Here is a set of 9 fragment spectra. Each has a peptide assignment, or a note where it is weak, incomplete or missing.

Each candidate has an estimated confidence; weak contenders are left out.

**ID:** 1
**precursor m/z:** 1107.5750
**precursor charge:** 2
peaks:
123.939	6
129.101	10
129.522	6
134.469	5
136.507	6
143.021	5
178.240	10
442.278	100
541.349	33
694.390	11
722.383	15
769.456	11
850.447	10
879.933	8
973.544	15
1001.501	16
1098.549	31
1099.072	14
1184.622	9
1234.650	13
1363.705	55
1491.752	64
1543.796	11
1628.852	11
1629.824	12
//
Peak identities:
- y4+, 442.28
- y5+ +V, 541.35
- y7+ +VE, 769.46
- y9+ +GF, 973.54
- y11+ +NF, 1234.65
- y12+ +E, 1363.71
- y13+ +Q, 1491.75
- b6+, 722.38
- b7+ +Q, 850.45
- a6+, 694.39
- prec-NH3++, 1098.55
Suggested sequence: VLKDEHQENFGFVEVPIGR isolated at M+1 0.90
Mods: none
Share of listed intensity explained: 73%
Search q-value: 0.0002

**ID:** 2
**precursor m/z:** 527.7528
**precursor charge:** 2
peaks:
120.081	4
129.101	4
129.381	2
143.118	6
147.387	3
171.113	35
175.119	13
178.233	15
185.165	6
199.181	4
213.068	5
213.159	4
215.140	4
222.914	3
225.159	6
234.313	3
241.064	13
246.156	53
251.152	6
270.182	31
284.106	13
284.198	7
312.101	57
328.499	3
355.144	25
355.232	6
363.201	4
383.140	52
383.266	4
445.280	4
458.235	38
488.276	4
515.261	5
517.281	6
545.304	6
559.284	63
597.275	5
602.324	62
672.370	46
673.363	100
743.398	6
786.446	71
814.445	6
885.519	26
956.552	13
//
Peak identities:
- y1+ +R, 175.12
- y2+ +A, 246.16
- y4+ +PD, 458.24
- y5+ +T, 559.28
- y6+ +L, 672.37
- y7+ +A, 743.40
- y8+ +A, 814.45
- b2+ +C[Pyro-carbamidomethyl]P, 241.06
- b3+ +A, 312.10
- b4+ +A, 383.14
- b6+ +LT, 597.28
- y7-H2O++, 363.20
- a2+, 213.07
- a3+, 284.11
- a4+, 355.14
- internal LT, 215.14
Suggested sequence: C[Pyro-carbamidomethyl]PAALTPDAR 0.75; none of these 0.25

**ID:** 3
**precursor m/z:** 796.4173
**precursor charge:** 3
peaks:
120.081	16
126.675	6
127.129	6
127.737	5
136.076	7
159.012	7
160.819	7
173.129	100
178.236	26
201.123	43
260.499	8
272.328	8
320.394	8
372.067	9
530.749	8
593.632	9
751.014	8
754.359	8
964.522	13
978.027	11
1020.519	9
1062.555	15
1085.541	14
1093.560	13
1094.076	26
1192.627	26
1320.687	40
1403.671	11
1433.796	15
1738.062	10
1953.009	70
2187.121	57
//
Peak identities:
- y8+, 964.52
- y9+ +E, 1093.56
- y10+ +V, 1192.63
- y11+ +Q, 1320.69
- y12+ +L, 1433.80
- y17+, 1953.01
- y18++ +S, 1020.52
- y19+ +F, 2187.12
- y19++, 1094.08
- b2+ +TV, 201.12
- y19-NH3++, 1085.54
- a2+, 173.13
- immonium F, 120.08
- immonium Y, 136.08
Suggested sequence: TVFSPDGHLLQVEYAQEAVRK 0.90
Mods: none
Share of listed intensity explained: 73%
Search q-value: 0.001
Specificity: one end was not made by the enzyme

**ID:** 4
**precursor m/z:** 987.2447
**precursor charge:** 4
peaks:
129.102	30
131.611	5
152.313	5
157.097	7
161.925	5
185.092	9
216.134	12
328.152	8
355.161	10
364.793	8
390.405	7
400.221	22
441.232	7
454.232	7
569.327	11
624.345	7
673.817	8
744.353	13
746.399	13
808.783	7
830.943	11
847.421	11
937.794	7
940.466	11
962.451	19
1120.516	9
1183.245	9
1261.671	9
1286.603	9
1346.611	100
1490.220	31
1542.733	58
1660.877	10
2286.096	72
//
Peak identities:
- y7+, 847.42
- y8+ +N[Deamidated], 962.45
- y10+ +SA, 1120.52
- y12+ +PE, 1346.61
- y12++, 673.82
- y14+ +PV, 1542.73
- y21+, 2286.10
- b2+ +SP, 185.09
- b4+ +SK, 400.22
- b17+, 1660.88
- b17++, 830.94
- y1-H2O+, 129.10
- a2+, 157.10
- internal SK, 216.13
- internal PTE, 328.15
- internal PAAD, 355.16
- internal PAADV, 454.23
Suggested sequence: SPSKPTELKPAPAADVAPTQSDSKPVPESAN[Deamidated]DSQLQEK 0.60; none of these 0.40

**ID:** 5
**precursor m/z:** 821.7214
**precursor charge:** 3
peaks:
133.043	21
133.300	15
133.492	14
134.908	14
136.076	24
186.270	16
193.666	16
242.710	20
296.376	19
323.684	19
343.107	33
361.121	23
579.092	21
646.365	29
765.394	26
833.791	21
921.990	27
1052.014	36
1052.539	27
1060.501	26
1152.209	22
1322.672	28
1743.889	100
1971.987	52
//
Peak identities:
- y5+, 646.37
- y5++, 323.68
- y9+, 1060.50
- y14++, 765.39
- y16+ +VD, 1743.89
- y17++ +V, 921.99
- y18+ +E, 1971.99
- y19++ +M, 1052.01
- b3+ +EAC[Carbamidomethyl], 361.12
- b3-H2O+, 343.11
- immonium C(cam), 133.04
Suggested sequence: EAC[Carbamidomethyl]MEVVDAITALPDSN[Deamidated]DRLSR 0.90
Mods: carbamidomethylation on C3 and deamidation on N17
Share of listed intensity explained: 60%
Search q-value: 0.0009

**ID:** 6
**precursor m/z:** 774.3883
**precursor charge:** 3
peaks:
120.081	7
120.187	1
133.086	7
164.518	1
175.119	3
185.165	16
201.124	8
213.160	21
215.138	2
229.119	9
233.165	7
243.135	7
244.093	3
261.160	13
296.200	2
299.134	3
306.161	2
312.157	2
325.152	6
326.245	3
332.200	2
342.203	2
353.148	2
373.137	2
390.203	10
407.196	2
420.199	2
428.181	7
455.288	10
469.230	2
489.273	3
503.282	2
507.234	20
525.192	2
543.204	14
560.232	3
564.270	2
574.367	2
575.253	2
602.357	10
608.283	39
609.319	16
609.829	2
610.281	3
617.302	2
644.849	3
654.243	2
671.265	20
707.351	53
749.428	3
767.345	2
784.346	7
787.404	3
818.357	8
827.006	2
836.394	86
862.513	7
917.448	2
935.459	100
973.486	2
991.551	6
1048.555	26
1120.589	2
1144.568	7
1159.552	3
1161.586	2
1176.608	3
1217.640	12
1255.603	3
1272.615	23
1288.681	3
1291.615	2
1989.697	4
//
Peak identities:
- y1+ +R, 175.12
- y2+ +M, 306.16
- y3+ +N, 420.20
- y4+ +S, 507.23
- y5+ +T, 608.28
- y6+ +V, 707.35
- y7+ +E, 836.39
- y8+ +V, 935.46
- y9+ +I, 1048.56
- y10+ +Q, 1176.61
- b2+ +LV, 213.16
- b3+ +L, 326.25
- b4+ +E, 455.29
- b5+ +F, 602.36
- b11+, 1272.62
- y8-H2O+, 917.45
- a2+, 185.17
- internal VT, 201.12
- internal LE-CO, 215.14
- internal VE, 229.12
- internal LE, 243.14
- internal NE, 244.09
- internal PSN, 299.13
- internal VLE, 342.20
- internal EDQ, 373.14
- internal LEF, 390.20
- internal PSNE, 428.18
- internal VLEF, 489.27
- internal PSNED, 543.20
- internal PSNEDQ, 671.27
- immonium F, 120.08
Suggested sequence: LVLEFPSNEDQIVEVTSNMR isolated at M+1 0.99
Mods: none
Share of listed intensity explained: 75%
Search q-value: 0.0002

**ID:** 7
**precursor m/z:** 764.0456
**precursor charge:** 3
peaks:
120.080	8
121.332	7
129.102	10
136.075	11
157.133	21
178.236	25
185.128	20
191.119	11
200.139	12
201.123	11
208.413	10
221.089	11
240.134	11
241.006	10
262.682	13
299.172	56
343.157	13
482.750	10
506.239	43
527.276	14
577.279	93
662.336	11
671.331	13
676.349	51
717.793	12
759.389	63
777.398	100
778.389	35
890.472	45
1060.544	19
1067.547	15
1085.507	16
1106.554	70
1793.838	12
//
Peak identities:
- y4+, 506.24
- y5+ +A, 577.28
- y6+ +V, 676.35
- y7+ +T, 777.40
- y8+ +L, 890.47
- y10+ +SE, 1106.55
- b2+ +AI, 185.13
- b3+ +N, 299.17
- b5+ +IN[Deamidated], 527.28
- b7+ +GS, 671.33
- b11+, 1085.51
- y1-H2O+, 129.10
- y7-H2O+, 759.39
- a2+, 157.13
- internal TV, 201.12
Suggested sequence: AININ[Deamidated]GSPTSEVSELTVAC[Carbamidomethyl]AQK 0.95
Mods: deamidation on N5 and carbamidomethylation on C19
Share of listed intensity explained: 71%
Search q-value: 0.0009

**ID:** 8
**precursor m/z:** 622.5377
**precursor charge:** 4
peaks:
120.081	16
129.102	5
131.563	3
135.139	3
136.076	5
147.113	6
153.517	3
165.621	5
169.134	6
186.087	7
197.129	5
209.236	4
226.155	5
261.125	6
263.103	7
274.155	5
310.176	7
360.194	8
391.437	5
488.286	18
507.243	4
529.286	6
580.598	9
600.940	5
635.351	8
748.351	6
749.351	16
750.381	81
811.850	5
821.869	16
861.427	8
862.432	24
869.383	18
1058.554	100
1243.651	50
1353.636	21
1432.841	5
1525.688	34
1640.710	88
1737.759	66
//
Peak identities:
- y1+ +K, 147.11
- y2+ +Y, 310.18
- y11+, 1353.64
- y13+ +GD, 1525.69
- y14+ +N[Deamidated], 1640.71
- y15+ +P, 1737.76
- y15++, 869.38
- b2+ +KP, 226.16
- b4+ +YV, 488.29
- b5+ +F, 635.35
- b6+ +D, 750.38
- y1-H2O+, 129.10
- y14-H2O++, 811.85
- internal PY, 261.13
- internal FD, 263.10
- internal PYV, 360.19
- immonium F, 120.08
- immonium Y, 136.08
Suggested sequence: KPYVFDPN[Deamidated]GDGDREDITEQYK 0.90
Mods: deamidation on N8
Share of listed intensity explained: 58%

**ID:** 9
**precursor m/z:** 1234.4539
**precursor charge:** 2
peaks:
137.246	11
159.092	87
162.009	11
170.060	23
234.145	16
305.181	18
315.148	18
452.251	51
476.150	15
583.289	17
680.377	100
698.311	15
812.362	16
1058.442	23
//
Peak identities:
- y2+ +SK, 234.15
- y3+ +A, 305.18
- y4+ +F, 452.25
- y5+ +M, 583.29
- y6+ +D, 698.31
- y7+ +N, 812.36
- y9+ +DM, 1058.44
- b2+ +WQ, 315.15
- immonium W, 159.09
Suggested sequence: WQDEDESGDEM[Oxidation]ADMNDMFASK isolated at M+1 0.70; WQDEDESGDEMADM[Oxidation]NDMFASK isolated at M+1 0.15; none of these 0.15

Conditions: The study covers Spodoptera frugiperda and Trichoplusia ni. Digestion: trypsin. The software merged each recognised isotope cluster into one peak at charge 1.